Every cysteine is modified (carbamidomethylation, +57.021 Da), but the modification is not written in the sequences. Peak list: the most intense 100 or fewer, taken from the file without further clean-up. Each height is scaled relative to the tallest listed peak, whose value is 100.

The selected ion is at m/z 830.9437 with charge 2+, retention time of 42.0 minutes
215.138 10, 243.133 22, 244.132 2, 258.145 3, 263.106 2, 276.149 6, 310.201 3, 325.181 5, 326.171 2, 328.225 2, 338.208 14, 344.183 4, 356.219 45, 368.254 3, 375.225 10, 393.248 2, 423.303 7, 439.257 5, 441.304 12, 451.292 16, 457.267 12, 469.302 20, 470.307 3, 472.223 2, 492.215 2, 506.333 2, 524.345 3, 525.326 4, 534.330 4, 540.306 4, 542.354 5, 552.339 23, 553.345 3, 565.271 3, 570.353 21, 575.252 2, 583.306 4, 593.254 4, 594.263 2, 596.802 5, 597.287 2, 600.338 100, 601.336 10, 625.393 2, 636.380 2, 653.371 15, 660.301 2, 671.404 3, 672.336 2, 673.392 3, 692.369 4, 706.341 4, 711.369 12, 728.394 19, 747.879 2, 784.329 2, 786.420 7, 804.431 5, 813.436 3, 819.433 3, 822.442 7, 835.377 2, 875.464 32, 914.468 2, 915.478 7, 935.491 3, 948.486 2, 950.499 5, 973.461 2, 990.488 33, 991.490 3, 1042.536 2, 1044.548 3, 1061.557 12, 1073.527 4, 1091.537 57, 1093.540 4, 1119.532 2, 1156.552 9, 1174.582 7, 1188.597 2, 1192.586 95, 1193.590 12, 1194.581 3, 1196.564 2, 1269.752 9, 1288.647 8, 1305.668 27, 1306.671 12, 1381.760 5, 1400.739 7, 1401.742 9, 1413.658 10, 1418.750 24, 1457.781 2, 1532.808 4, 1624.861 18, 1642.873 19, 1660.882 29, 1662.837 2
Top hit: EILLTTDFQPQVEK (almost certain)
Modifications: none | Monoisotopic mass: 1659.8720 Da | Precursor error: +0.5 ppm | Neutral mass: 1659.873 Da
Peak identities: a2+ 215.138; b2+ 243.133; y2-H2O+ 258.145; a3+ 328.225; b3-H2O+ 338.208; b3+ 356.219; y3+ 375.225; b4-H2O+ 451.292; b4+ 469.302; b4+ isotope 470.307; a5+ 542.354; b5-H2O+ 552.339; b5-H2O+ isotope 553.345; b5+ 570.353; y5-NH3+ 583.306; y10++ 596.802; y5+ 600.338; y5+ isotope 601.336; b6+ 671.404; y6-NH3+ 711.369; y6+ 728.394; b7+ 786.420; p-NH3++ 822.442; y7+ 875.464; b8-H2O+ 915.478; y8-NH3+ 973.461; y8+ 990.488; y8+ isotope 991.490; b9+ 1061.557; y9-H2O+ 1073.527; y9+ 1091.537; y10-H2O+ 1174.582; y10+ 1192.586; y10+ isotope 1193.590; y11-NH3+ 1288.647; y11+ 1305.668; y11+ isotope 1306.671; y12-H2O+ 1400.739; y12-NH3+ 1401.742; y12+ 1418.750; p+ 1660.882

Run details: The sample was taken from Flavobacterium johnsoniae. Proteins were proteolysed with trypsin. MS used: timsTOF Pro.